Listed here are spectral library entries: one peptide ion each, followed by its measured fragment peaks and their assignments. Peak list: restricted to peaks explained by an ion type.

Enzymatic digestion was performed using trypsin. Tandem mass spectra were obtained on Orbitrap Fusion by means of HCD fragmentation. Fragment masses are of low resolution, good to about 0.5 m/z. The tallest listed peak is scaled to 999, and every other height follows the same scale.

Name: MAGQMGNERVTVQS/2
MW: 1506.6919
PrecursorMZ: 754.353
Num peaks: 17
175.0 843 a2
203.0 535 b2
216.1 558 y2-H2O
234.0 465 y2
388.2 315 b4
519.1 204 b5
644.3 189 y12-H2O²⁺
689.4 212 y6
975.4 184 b9
989.5 999 y9
990.5 429 y9 M+1
1120.5 878 y10
1121.4 470 y10 M+1
1246.5 335 a12
1274.5 511 b12
1275.6 411 b12 M+1
1305.6 293 y12
Est. probability: 99%